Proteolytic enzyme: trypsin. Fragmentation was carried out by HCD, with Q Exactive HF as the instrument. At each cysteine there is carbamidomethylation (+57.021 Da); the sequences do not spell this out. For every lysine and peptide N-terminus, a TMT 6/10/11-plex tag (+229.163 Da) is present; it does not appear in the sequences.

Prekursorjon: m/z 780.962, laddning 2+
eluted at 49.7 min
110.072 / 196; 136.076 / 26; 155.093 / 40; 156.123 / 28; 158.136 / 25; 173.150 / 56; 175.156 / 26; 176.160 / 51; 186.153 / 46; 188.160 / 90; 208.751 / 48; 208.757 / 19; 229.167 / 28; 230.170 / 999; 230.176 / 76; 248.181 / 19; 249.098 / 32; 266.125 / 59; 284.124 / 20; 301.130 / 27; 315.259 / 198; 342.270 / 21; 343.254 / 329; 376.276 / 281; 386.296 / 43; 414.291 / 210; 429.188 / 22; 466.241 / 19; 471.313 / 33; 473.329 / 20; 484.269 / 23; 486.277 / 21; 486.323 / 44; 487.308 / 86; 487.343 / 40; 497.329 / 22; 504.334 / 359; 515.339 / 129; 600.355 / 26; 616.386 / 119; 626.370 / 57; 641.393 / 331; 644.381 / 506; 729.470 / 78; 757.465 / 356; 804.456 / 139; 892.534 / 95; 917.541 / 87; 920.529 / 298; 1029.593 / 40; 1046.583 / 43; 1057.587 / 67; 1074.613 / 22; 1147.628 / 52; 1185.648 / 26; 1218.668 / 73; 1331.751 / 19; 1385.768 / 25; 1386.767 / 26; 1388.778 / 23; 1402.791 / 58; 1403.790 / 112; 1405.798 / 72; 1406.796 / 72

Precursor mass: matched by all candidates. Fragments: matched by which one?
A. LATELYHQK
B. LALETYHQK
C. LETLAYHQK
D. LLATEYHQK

Choose A, LATELYHQK.

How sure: 0.99
Assignments:
ion	m/z
H immonium	110.072
Y immonium	136.076
tag ion	230.170
int. HQ	266.125
int. YH	301.130
a1	315.259
b1	343.254
y1	376.276
a2	386.296
b2	414.291
int. YHQ	429.188
y2-H2O	486.323
y2-NH3	487.308
a3	487.343
b3-H2O	497.329
y2	504.334
b3	515.339
a4	616.386
b4-H2O	626.370
y3	641.393
b4	644.381
a5	729.470
b5	757.465
y4	804.456
a6	892.534
y5	917.541
b6	920.529
a7	1029.593
y6	1046.583
b7	1057.587
y7	1147.628
b8	1185.648
y8	1218.668